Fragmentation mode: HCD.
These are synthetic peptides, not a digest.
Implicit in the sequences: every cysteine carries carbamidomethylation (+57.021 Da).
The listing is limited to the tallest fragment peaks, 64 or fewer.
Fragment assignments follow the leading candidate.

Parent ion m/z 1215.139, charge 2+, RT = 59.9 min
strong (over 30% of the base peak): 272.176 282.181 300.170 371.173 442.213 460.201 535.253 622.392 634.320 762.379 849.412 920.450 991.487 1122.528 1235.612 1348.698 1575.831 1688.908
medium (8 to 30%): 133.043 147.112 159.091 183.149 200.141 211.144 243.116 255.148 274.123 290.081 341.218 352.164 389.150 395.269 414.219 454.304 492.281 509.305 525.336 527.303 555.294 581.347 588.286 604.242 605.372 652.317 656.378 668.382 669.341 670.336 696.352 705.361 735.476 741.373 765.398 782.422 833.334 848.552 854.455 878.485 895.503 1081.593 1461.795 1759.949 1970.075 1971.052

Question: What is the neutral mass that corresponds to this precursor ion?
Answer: 2428.263 Da, calculated as (m/z − 1.00728) × 2.

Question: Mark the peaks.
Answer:
147.112	y1
535.253	y4
634.320	y5
705.361	y6
762.379	y7
849.412	y8
920.450	y9
991.487	y10
1122.528	y11
1235.612	y12
1348.698	y13
1461.795	y14
1575.831	y15
1688.908	y16
1759.949	y17
1970.075	y19
300.170	b2
460.201	b3
670.336	b5
741.373	b6
854.455	b7
1081.593	b9
272.176	a2
183.149	PL-28 internal
211.144	PL internal
274.123	LC internal
282.181	PLA internal
290.081	CE internal
341.218	LNL internal
371.173	LCP internal
389.150	VCE internal
442.213	CPLA internal
454.304	LNLI internal
509.305	PLALN internal
622.392	PLALNL internal
133.043	imm C(cam)
159.091	imm W

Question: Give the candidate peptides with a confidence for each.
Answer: WLCPLALNLILMAASGAVCEVK (confidence 99%)

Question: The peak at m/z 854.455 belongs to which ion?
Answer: Peak m/z 854.455 -> b7: the first 7 residues (WLCPLAL), charge 1+.

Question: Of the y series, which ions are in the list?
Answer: y1, y4, y5, y6, y7, y8, y9, y10, y11, y12, y13, y14, y15, y16, y17 and y19.